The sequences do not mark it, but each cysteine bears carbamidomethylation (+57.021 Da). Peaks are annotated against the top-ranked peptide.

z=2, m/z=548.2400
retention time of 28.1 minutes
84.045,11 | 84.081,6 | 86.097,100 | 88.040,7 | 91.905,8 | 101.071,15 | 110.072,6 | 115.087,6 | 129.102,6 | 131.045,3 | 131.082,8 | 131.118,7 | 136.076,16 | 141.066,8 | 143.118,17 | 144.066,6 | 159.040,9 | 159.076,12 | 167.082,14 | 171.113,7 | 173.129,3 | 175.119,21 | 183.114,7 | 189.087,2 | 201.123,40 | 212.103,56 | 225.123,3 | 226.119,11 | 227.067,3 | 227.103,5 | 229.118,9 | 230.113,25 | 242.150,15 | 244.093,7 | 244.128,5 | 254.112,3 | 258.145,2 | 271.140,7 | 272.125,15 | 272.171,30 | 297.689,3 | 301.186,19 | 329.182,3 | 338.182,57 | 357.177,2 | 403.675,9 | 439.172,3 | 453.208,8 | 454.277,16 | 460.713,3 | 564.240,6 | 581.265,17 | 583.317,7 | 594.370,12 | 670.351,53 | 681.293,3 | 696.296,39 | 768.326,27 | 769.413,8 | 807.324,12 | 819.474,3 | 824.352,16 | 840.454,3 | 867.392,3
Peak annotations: 84.045: imm Q-NH3, 86.097: imm L/I, 88.040: imm D, 101.071: imm Q, 131.045: a1, 136.076: imm Y, 159.040: b1, 175.119: y1, 244.128: a2, 254.112: b2-H2O, 272.125: b2, 338.182: y2, 357.177: int(LQD), 403.675: y6-H2O++, 453.208: y3, 460.713: y7-NH3++, 564.240: y4-NH3, 581.265: y4, 696.296: y5, 807.324: y6-NH3, 824.352: y6
Candidate: (+43.01)-DLQDQDYR (99%)
Molecular formula: C44H66N14O19
Mass error: +2.4 ppm
Protein: RNA-binding protein 6 (RBM6, P78332)
Residues: 439-446

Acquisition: The sample comes from Homo sapiens. Proteolysis was carried out with trypsin. Fragmentation: HCD.